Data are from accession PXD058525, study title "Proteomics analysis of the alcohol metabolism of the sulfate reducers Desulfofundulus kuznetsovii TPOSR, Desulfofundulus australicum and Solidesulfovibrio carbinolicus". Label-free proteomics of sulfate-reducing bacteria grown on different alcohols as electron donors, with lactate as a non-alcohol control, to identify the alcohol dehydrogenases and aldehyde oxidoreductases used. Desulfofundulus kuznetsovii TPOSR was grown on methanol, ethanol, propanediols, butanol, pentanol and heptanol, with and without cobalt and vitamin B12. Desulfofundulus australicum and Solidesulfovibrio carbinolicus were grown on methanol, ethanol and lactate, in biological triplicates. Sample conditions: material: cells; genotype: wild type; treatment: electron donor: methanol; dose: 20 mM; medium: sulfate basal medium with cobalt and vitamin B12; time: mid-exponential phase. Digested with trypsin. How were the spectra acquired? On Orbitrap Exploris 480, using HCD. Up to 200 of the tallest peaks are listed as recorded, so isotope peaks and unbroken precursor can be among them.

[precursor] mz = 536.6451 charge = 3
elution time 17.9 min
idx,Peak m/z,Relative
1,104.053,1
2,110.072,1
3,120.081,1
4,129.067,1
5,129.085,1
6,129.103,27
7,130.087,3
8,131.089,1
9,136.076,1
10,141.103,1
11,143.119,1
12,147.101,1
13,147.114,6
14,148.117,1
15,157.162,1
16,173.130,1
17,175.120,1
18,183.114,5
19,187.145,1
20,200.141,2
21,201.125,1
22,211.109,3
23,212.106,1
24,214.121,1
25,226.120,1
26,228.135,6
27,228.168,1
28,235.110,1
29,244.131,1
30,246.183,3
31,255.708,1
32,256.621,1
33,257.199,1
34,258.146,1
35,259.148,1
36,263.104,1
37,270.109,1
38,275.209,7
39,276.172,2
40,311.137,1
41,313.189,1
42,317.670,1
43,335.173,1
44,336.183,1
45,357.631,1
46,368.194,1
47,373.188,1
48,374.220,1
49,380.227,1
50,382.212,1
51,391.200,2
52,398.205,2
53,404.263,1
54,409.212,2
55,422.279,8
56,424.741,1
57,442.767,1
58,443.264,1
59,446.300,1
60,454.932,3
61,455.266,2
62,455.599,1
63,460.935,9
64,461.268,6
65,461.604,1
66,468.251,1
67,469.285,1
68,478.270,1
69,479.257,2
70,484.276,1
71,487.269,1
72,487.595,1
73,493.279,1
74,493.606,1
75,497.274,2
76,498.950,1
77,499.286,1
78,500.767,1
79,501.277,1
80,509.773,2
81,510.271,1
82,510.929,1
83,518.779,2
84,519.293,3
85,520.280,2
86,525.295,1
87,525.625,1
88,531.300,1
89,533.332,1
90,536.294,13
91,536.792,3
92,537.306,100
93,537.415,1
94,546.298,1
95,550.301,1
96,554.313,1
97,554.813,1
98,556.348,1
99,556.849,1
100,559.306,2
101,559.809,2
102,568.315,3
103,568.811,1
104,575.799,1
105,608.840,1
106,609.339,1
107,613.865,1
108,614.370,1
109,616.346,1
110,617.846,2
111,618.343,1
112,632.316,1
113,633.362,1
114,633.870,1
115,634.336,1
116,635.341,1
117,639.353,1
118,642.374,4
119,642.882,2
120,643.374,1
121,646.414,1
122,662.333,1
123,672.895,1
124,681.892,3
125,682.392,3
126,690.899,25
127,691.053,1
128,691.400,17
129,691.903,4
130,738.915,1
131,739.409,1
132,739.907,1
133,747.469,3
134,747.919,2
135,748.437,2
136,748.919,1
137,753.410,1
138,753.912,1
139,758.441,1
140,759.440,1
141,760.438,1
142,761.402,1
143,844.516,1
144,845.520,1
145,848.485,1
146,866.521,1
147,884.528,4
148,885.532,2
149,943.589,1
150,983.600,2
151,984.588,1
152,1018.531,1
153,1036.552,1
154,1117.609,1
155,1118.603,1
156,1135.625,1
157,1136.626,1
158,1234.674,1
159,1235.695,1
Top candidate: INPGDKVHTLSTVVK (prob. 0.99)
Modifications: none | Formula: C71H122N20O22 | Calculated mass: 1606.9043 Da | Error: +5.7 ppm | Share of listed intensity explained: 41% | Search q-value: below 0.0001 | Precursor neutral mass: 1606.913 Da | Order taken from the database: none
Fragment ions: y1 at 147.11; y2 at 246.18; y3++ at 173.13; y4 at 446.30; y5 at 533.33; y6 at 646.41; y7 at 747.47; y8 at 884.53; y8++ at 442.77; y9 at 983.60; y10++ at 556.35; y11++ at 613.87; y12++ at 642.37; y13++ at 690.90; y13+++ at 460.94; y14++ at 747.92; y14+++ at 498.95; b2 at 228.14; b4 at 382.21; y1-H2O at 129.10; y1-NH3 at 130.09; y8-H2O at 866.52; y12-H2O++ at 633.36; y12-NH3++ at 633.87; y13-H2O++ at 681.89; y14-H2O++ at 738.92; y14-NH3++ at 739.41; b2-NH3 at 211.11; a2 at 200.14; PGD internal at 270.11; PGDK internal at 398.21; PGDKV internal at 497.27; PGDKVH internal at 634.34; Imm-H at 110.07; y1-NH3 isotope at 131.09; y1 isotope at 148.12; y13+++ isotope at 461.27; y13+++ 2nd isotope at 461.60; y14+++ isotope at 499.29; y10++ isotope at 556.85; y11++ isotope at 614.37; PGDKVH internal isotope at 635.34; y13-H2O++ isotope at 682.39; y13++ isotope at 691.40; y13++ 2nd isotope at 691.90; y14-NH3++ isotope at 739.91; y8 isotope at 885.53